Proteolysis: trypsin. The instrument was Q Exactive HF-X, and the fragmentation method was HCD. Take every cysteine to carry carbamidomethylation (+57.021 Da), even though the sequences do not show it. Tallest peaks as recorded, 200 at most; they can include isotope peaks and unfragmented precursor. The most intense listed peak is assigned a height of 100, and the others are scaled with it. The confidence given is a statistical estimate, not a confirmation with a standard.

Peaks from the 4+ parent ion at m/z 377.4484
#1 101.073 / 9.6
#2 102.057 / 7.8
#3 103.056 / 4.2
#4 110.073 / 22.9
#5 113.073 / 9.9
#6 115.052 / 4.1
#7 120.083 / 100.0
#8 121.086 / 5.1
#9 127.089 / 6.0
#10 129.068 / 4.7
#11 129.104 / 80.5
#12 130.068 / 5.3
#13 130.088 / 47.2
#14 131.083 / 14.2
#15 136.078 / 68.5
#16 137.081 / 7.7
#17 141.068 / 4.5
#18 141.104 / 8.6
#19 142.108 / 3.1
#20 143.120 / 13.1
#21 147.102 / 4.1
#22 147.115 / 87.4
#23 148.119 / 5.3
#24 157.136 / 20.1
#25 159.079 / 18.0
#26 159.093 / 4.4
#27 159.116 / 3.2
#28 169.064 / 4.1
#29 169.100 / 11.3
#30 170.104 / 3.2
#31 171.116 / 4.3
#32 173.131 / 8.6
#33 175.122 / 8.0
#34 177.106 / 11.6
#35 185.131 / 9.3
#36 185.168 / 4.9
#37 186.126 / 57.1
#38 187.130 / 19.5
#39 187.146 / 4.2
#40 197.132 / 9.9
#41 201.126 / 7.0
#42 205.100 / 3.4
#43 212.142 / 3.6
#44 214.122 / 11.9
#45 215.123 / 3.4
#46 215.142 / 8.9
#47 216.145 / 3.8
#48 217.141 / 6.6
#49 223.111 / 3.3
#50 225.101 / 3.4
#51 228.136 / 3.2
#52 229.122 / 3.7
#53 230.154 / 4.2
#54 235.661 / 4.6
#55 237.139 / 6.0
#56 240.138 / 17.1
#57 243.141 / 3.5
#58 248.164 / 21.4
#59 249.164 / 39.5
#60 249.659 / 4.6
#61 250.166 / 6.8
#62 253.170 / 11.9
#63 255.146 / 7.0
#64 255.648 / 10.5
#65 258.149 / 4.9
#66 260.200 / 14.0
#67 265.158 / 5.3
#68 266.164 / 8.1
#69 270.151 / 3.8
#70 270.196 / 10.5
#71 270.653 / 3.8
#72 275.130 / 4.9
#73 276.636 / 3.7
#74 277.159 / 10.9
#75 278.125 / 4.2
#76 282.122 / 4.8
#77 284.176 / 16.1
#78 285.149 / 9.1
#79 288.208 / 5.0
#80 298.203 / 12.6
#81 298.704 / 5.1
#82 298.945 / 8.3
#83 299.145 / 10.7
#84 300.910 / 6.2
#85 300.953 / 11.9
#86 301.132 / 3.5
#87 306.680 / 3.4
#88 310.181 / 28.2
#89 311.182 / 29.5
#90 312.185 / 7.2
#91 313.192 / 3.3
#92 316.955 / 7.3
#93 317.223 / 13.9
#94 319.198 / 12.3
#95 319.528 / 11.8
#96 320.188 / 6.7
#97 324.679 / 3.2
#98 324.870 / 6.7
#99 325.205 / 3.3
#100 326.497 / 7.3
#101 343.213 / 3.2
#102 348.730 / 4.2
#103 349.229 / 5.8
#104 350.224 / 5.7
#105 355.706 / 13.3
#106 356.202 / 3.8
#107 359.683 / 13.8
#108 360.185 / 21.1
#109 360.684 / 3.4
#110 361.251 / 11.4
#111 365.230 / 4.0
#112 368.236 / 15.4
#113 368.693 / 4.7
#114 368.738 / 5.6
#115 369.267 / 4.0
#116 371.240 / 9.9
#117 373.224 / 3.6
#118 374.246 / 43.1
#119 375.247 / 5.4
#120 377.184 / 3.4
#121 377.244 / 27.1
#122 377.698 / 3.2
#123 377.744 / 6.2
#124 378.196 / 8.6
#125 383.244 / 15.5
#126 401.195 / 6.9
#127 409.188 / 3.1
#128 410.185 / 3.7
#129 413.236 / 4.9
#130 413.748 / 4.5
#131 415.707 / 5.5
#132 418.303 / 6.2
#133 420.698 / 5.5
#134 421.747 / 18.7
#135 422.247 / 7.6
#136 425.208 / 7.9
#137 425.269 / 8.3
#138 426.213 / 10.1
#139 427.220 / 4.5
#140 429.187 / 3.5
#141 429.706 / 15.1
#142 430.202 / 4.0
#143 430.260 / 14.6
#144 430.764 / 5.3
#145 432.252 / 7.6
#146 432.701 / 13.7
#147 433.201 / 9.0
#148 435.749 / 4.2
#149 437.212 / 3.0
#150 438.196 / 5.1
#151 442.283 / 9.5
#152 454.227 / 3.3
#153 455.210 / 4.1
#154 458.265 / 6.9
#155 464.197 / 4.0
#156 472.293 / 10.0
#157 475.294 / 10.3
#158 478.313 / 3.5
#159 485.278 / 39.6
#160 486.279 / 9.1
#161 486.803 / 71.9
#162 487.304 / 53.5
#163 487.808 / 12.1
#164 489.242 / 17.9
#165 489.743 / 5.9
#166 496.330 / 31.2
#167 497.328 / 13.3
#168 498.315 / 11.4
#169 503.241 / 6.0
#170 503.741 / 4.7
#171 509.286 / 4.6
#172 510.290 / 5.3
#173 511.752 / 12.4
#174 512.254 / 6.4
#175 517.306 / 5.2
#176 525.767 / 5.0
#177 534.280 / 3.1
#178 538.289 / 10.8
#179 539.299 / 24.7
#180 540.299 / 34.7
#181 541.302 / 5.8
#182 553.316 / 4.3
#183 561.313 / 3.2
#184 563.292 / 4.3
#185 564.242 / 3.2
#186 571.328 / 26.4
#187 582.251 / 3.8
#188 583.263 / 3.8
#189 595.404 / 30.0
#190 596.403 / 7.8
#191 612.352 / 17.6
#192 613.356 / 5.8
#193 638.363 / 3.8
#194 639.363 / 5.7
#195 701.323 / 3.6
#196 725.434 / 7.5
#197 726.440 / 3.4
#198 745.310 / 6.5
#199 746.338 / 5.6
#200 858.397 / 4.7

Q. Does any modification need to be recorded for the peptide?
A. No modifications to list.

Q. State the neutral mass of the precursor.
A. 1505.764 Da, obtained as 4 × (m/z − 1.00728).

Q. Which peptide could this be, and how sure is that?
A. IYYHHSGFQGGLK, probability 99%

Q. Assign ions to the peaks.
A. 120.083 (F immonium), 147.115 (y1), 129.104 (y1-H2O), 136.078 (Y immonium), 130.088 (y1-NH3), 374.246 (y4), 485.278 (y5-NH3), 249.164 (a2), 110.073 (H immonium), 429.706 (b7²⁺), 260.200 (y2), 317.223 (y3), 277.159 (b2), 101.073 (Q immonium), 486.279 (y5-NH3 13C), 137.081 (Y immonium 13C), 401.195 (b6²⁺), 250.166 (a2 13C), 503.241 (b8²⁺), 420.698 (b7-H2O²⁺), 375.247 (y4 13C), 148.119 (y1 13C), 438.196 (int. YHH), 121.086 (F immonium 13C), 525.767 (y10-NH3²⁺), 282.122 (int. HSG), 503.741 (b8²⁺ 13C), 858.397 (b7), 464.197 (int. YYH), 243.141 (y5-NH3²⁺), 454.227 (b12³⁺), 228.136 (int. GGL), 159.116 (y3²⁺), 534.280 (y10²⁺)

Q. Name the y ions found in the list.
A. y1, y2, y3, y4 and y10.

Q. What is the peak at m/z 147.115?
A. m/z 147.115, ion y1, the last residue (K), charge 1+.

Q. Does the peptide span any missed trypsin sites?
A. Missed cleavages: none.

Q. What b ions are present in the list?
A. b2, b6, b7, b8 and b12.